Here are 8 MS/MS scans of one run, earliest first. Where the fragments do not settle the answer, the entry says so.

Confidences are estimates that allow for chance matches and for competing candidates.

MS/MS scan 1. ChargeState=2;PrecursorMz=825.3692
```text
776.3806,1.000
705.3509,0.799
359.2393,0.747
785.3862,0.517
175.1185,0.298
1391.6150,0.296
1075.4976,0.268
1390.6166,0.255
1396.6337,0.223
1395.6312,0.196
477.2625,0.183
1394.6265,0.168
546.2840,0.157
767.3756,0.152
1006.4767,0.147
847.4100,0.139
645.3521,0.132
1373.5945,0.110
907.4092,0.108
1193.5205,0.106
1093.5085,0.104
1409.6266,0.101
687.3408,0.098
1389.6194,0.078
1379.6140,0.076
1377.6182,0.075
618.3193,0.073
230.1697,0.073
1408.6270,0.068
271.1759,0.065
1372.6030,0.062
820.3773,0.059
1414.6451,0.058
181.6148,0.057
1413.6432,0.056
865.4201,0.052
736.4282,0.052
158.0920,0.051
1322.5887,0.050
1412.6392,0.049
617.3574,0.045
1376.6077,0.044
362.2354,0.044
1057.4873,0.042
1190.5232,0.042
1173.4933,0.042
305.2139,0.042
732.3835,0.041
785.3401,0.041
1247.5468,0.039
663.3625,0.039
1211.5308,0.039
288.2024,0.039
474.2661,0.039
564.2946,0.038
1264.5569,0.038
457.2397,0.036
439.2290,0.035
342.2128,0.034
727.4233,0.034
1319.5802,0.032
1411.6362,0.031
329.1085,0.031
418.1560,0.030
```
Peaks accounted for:
776.3806 precursor-H3PO4 2+
705.3509 y7
359.2393 y3
175.1185 y1
1075.4976 y11-H3PO4
477.2625 b2
546.2840 b3-H3PO4
1006.4767 y10
847.4100 b6-H3PO4
645.3521 b4-H3PO4
907.4092 y9
1193.5205 b10-H3PO4
687.3408 y7-H2O
618.3193 y6
271.1759 y2-NH3
820.3773 y8
158.0920 y1-NH3
362.2354 b1
1190.5232 y12-H3PO4
305.2139 cleaved tag
732.3835 b5-H3PO4
288.2024 y2
474.2661 y4
1264.5569 b11-H3PO4
457.2397 y4-NH3
342.2128 y3-NH3
First choice: [+304.2071]-GDS[+79.9663]VSDSGSDALR, highly likely, 95%

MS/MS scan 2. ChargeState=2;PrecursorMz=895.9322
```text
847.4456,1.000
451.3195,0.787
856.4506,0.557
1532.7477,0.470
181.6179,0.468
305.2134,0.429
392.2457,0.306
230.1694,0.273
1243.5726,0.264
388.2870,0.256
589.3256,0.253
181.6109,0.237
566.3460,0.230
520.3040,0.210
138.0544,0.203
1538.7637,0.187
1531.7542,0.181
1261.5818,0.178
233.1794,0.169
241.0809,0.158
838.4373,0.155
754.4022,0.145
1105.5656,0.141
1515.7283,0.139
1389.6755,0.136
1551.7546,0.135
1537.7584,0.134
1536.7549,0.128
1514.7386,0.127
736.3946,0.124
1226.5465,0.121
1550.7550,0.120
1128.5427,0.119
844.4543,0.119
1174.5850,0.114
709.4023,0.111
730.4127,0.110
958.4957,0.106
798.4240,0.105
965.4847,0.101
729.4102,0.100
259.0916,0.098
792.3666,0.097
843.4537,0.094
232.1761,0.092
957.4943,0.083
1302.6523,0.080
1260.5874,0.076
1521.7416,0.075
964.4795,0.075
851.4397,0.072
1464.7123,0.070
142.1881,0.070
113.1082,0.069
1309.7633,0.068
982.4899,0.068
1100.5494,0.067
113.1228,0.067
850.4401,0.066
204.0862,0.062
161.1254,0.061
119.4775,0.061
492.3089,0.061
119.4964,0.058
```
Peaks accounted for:
451.3195 y1
305.2134 cleaved tag
392.2457 b1
589.3256 b3-H3PO4
566.3460 y2
520.3040 b2
736.3946 b4-H3PO4
729.4102 y3
843.4537 y4
957.4943 y5
964.4795 b6-H3PO4
851.4397 b5-H3PO4 13C
850.4401 b5-H3PO4
492.3089 a2
First choice: [+304.2071]-SQS[+79.9663]FNNYDK[+304.2071], almost certain, 99%

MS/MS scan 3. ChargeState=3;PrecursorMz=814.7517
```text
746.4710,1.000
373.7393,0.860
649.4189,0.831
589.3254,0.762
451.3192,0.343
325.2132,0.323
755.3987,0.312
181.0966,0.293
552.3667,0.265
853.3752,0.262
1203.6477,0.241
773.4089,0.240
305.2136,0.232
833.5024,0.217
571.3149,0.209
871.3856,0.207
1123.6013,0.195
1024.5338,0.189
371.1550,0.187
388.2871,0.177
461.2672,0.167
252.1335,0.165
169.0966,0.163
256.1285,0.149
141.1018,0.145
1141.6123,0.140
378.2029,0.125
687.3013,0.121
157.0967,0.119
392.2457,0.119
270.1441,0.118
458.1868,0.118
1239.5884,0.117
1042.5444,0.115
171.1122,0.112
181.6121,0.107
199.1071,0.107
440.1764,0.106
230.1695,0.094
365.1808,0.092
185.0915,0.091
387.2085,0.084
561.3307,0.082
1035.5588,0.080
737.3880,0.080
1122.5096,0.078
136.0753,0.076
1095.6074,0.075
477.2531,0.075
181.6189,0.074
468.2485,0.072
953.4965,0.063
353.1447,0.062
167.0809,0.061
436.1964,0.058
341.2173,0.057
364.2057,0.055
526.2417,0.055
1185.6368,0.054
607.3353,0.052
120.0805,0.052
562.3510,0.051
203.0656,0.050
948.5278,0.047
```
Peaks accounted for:
746.4710 y4
373.7393 y4 2+
649.4189 y3
589.3254 b3-H3PO4
451.3192 y1
325.2132 y3 2+
181.0966 int PT-H2O
552.3667 y2
853.3752 b5-H2O
1203.6477 y9
773.4089 b5-H3PO4
305.2136 cleaved tag
833.5024 y5
871.3856 b5
371.1550 int PASD
461.2672 b2-H3PO4
252.1335 int PTA-H2O
169.0966 int PA
256.1285 int PAS
141.1018 int PA-CO
1141.6123 b9-H3PO4
687.3013 b3
157.0967 int PS-CO
392.2457 b1
270.1441 int PTA
458.1868 int PASDS
1239.5884 b9
1042.5444 b8-H3PO4
171.1122 int AV
199.1071 int PT
185.0915 int PS
1035.5588 y7
1122.5096 b8-H2O
167.0809 int PS-H2O
1185.6368 y9-H2O
203.0656 int SD
948.5278 y6
First choice: [+304.2071]-SS[+79.9663]QPSPTAVPASDSPPTK[+304.2071], highly likely, 95%

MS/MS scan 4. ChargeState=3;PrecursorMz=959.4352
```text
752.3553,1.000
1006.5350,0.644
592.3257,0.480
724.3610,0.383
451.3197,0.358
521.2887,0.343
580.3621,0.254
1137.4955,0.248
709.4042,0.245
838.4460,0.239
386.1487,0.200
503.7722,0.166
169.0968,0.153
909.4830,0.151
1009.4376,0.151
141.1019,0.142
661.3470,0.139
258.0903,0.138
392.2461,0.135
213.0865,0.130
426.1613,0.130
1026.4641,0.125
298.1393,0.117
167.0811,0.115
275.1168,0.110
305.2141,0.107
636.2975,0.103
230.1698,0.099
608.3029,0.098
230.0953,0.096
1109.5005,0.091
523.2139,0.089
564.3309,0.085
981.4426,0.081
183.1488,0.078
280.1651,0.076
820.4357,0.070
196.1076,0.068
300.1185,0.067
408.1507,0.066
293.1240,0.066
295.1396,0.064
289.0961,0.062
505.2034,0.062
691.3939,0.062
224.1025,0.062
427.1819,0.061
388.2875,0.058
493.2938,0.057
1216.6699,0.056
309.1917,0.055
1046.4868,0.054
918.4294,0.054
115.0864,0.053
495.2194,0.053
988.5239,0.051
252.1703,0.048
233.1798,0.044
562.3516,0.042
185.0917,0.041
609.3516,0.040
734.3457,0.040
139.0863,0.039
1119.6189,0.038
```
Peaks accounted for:
752.3553 b4
1006.5350 y6
592.3257 b3
724.3610 a4
451.3197 y1
521.2887 b2
580.3621 y2
1137.4955 b7
709.4042 y3
838.4460 y4
386.1487 int PC[+57.0215]Q
503.7722 y6 2+
169.0968 int PA
909.4830 y5
1009.4376 b6
141.1019 int PA-CO
258.0903 int C[+57.0215]P
392.2461 b1
213.0865 int PD
298.1393 int PAE
305.2141 cleaved tag
230.0953 int C[+57.0215]P-CO
1109.5005 a7
564.3309 a3
981.4426 a6
820.4357 y4-H2O
300.1185 int PDS
289.0961 int C[+57.0215]Q
691.3939 y3-H2O
427.1819 int PAEE
493.2938 a2
1216.6699 y8
988.5239 y6-H2O
562.3516 y2-H2O
185.0917 int PD-CO
734.3457 b4-H2O
1119.6189 y7
First choice: [+304.2071]-SEAC[+57.0215]PC[+57.0215]QPDSGS[+79.9663]PLPAEEEK[+304.2071], more likely than not, 70% / [+304.2071]-SEAC[+57.0215]PC[+57.0215]QPDS[+79.9663]GSPLPAEEEK[+304.2071], less likely, 25%
The peaks do not settle the modification site.

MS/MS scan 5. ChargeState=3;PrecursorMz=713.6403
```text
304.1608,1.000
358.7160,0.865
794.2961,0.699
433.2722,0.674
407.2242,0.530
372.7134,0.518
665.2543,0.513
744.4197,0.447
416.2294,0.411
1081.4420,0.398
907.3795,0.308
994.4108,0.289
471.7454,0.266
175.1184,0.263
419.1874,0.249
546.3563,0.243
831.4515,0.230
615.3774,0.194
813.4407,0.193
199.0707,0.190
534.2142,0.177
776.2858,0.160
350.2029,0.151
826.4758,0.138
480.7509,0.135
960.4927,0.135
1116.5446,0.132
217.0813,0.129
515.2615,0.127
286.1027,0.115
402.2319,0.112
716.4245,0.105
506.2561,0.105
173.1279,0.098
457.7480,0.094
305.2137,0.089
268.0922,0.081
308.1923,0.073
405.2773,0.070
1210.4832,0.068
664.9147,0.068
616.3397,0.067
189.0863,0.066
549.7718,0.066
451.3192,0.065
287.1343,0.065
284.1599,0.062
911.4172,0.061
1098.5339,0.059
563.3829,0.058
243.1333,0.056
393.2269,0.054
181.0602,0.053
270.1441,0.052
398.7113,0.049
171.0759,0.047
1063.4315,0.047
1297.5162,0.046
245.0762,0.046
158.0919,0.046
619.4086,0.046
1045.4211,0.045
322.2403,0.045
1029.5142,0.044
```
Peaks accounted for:
304.1608 y2
794.2961 y6
433.2722 b1
665.2543 y5
744.4197 b4-H3PO4
1081.4420 y9
907.3795 y7
994.4108 y8
175.1184 y1
419.1874 y3
546.3563 b2
831.4515 b5-H3PO4
615.3774 b3-H3PO4
199.0707 int ES-H2O
534.2142 y4
776.2858 y6-H2O
960.4927 b6-H3PO4
217.0813 int ES
305.2137 cleaved tag
405.2773 a1
1210.4832 y10
189.0863 int ES-CO
287.1343 y2-NH3
911.4172 b5-H2O
243.1333 int LE
1063.4315 y9-H2O
1297.5162 y11
245.0762 int DE
158.0919 y1-NH3
First choice: [+304.2071]-QLS[+79.9663]ESESSLEMDDER, almost certain, 99%

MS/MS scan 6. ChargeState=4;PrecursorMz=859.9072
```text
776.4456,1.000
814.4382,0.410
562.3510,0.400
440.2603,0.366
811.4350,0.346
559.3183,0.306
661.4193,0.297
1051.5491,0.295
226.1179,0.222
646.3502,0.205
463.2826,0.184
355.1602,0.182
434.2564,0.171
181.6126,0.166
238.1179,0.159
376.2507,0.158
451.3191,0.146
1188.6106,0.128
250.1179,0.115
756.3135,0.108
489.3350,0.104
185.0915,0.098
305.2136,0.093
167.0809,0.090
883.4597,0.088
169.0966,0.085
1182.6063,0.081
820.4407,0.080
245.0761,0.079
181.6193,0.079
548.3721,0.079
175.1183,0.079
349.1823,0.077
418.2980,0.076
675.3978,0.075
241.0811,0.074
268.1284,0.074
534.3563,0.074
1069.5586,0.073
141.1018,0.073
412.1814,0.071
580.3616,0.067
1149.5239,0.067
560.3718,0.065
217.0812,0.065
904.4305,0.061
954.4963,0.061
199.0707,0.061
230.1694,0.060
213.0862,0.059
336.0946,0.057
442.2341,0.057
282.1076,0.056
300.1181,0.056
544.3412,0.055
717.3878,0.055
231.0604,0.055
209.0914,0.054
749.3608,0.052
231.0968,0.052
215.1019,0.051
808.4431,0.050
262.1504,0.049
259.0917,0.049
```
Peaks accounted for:
776.4456 b5
814.4382 y8
562.3510 b3
559.3183 y5
661.4193 b4
1051.5491 y11-H3PO4
226.1179 int PQ
646.3502 y6
463.2826 b2
355.1602 int PQE
376.2507 b1
185.0915 int PS
305.2136 cleaved tag
167.0809 int PS-H2O
883.4597 y9-H3PO4
169.0966 int PA
175.1183 y1
349.1823 y3
534.3563 a3
141.1018 int PA-CO
412.1814 int PQEG
1149.5239 y11
217.0812 int ES
954.4963 y10-H3PO4
199.0707 int ES-H2O
213.0862 int DP
336.0946 int PAS[+79.9663]
442.2341 y9-H3PO4 2+
282.1076 int DPS-H2O
300.1181 int DPS
544.3412 b3-H2O
717.3878 y7
231.0968 int TE
215.1019 int VD
262.1504 y2
First choice: [+304.2071]-ASVVDPSTESSPAPQEGSEQPAS[+79.9663]PASPLSSR, almost certain, 99%

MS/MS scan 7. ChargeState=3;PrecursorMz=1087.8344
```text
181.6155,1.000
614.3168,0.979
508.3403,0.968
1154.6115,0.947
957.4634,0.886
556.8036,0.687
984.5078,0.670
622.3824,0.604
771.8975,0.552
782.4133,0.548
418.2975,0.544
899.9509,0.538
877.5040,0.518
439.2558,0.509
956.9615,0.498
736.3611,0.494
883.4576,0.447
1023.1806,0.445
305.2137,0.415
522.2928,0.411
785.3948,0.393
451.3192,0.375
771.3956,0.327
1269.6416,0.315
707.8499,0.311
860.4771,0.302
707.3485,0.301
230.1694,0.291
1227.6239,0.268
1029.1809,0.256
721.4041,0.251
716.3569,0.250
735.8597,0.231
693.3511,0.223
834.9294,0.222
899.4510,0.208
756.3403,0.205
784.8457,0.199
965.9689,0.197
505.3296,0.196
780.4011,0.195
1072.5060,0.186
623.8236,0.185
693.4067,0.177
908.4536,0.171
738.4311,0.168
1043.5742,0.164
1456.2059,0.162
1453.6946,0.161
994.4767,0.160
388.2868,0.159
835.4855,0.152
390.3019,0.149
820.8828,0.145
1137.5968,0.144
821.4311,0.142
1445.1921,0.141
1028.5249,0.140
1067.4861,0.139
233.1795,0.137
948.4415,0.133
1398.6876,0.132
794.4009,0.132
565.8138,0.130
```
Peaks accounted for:
508.3403 y2
1154.6115 y8
984.5078 y6
622.3824 y3
782.4133 y4
418.2975 b1
877.5040 b5
439.2558 b5 2+
883.4576 y5
305.2137 cleaved tag
522.2928 b7-H3PO4 2+
451.3192 y1
860.4771 b5-NH3
721.4041 b4
756.3403 b11-H3PO4 2+
784.8457 b12-H3PO4 2+
505.3296 b2
693.4067 a4
1043.5742 b7-H3PO4
390.3019 a1
1137.5968 y8-NH3
948.4415 b15-H3PO4 2+
First choice: [+304.2071]-LSSERPS[+79.9663]S[+79.9663]DGEGVVENGITTC[+57.0215]NGK[+304.2071], almost certain, 98%

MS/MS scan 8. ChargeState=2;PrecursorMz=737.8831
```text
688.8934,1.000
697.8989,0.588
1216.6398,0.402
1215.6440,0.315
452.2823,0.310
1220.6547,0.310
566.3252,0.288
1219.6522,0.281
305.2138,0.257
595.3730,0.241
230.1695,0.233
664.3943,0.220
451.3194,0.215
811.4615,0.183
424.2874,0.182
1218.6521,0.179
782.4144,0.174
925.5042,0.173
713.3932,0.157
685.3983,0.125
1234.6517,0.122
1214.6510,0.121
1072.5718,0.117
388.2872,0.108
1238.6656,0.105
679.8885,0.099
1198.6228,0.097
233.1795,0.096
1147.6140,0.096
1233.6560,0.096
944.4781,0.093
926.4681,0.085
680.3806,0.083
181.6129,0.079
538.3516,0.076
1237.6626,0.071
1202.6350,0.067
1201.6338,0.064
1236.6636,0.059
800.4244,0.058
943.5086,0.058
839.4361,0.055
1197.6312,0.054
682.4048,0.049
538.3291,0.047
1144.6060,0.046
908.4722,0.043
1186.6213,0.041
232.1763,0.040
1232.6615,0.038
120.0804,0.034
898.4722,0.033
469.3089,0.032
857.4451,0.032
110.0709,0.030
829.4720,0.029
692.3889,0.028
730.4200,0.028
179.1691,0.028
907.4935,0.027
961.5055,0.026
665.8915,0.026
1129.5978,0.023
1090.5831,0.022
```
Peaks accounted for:
688.8934 precursor-H3PO4 2+
452.2823 b1
566.3252 b2
305.2138 cleaved tag
595.3730 y3
664.3943 y4-H3PO4
451.3194 y1
811.4615 y5-H3PO4
424.2874 a1
782.4144 b4-H3PO4
925.5042 y6-H3PO4
713.3932 b3
685.3983 a3
926.4681 b6-H3PO4
538.3516 y2
839.4361 b5-H3PO4
538.3291 a2
120.0804 Imm-F
First choice: [+304.2071]-FNFS[+79.9663]GSK[+304.2071], almost certain, 98%

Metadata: Taxon: Homo sapiens. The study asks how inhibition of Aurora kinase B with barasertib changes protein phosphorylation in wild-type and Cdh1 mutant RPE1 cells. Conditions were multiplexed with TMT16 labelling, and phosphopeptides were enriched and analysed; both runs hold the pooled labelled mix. Sample conditions: strain: RPE1; material: cells; tmt mix: wild type and Cdh1 mutant, barasertib and untreated. Proteolytic enzyme: trypsin. Spectra from Orbitrap Eclipse, fragmentation method HCD.